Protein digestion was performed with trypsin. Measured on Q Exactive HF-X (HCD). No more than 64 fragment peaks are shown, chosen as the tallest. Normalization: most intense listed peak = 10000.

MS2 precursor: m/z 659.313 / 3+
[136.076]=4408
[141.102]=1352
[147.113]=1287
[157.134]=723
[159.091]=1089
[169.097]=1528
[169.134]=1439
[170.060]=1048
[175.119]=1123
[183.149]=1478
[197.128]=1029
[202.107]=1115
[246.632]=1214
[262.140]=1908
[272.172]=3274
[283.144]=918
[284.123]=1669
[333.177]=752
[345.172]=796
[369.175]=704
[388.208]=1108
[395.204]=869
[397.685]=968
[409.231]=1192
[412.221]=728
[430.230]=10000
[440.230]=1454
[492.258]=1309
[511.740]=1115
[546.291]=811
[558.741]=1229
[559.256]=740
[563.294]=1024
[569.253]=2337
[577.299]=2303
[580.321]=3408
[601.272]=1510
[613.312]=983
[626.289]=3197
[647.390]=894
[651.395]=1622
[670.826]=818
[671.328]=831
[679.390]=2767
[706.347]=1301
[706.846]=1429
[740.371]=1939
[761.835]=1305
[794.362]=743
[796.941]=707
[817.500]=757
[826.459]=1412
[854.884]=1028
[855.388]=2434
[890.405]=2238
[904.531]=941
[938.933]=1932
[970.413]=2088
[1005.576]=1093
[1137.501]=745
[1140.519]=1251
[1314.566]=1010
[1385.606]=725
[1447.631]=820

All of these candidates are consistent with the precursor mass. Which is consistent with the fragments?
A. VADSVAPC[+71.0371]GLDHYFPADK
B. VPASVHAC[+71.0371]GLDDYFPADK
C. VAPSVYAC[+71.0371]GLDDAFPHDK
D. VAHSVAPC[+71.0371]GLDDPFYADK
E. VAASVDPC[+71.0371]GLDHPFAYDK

VPASVHAC[+71.0371]GLDDYFPADK (B). Counting the matched b and y ions gives 7 for A, 15 for B, 5 for C, 10 for D and 4 for E.

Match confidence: highly likely
Fragment ions:
- Y immonium, 136.076
- PA-CO internal, 141.102
- y1, 147.113
- PA internal, 169.097
- a2, 169.134
- b2, 197.128
- y2, 262.140
- PAD internal, 284.123
- y3, 333.177
- ASVH internal, 395.204
- y4-H2O, 412.221
- y4, 430.230
- PASVH internal, 492.258
- PASVHA internal, 563.294
- y5, 577.299
- y17+++, 626.289
- y13++, 761.835
- y15++, 854.884
- y7, 855.388
- y16++, 890.405
- y17++, 938.933
- y8, 970.413
- y10, 1140.519
- y11, 1314.566
- y12, 1385.606